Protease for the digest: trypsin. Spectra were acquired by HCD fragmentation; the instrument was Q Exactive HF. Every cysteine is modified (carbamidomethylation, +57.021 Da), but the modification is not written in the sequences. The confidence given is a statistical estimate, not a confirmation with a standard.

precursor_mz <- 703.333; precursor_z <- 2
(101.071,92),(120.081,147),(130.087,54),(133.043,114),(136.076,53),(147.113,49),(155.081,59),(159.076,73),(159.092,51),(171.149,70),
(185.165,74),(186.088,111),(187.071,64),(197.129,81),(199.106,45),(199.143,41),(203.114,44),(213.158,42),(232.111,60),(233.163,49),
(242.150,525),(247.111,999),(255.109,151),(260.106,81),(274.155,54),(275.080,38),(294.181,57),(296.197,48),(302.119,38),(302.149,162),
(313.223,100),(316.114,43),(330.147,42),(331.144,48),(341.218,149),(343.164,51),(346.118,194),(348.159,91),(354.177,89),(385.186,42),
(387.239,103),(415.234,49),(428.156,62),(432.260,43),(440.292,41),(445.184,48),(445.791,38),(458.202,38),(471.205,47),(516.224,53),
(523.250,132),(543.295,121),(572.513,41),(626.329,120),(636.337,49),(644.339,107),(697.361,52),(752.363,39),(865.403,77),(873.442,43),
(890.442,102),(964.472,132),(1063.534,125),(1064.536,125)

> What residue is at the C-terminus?
Methionine (M)

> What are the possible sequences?
ANCVAPGFIQTPM
Confidence in the match: firm

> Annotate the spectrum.
247.111 y2, 346.118 b3, 302.149 internal PGF, 120.081 immonium F, 543.295 internal PGFIQ, 133.043 immonium C(cam), 186.088 b2, 644.339 internal PGFIQT, 890.442 y8, 101.071 immonium Q, 348.159 y3, 428.156 b4-NH3, 516.224 b5, 415.234 internal PGFI, 331.144 internal CVA, 445.184 b4, 330.147 y3-H2O, 458.202 y4-H2O

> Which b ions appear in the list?
b2, b3, b4 and b5.

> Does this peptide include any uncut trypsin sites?
No, none.

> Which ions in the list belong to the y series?
y2, y3 and y8.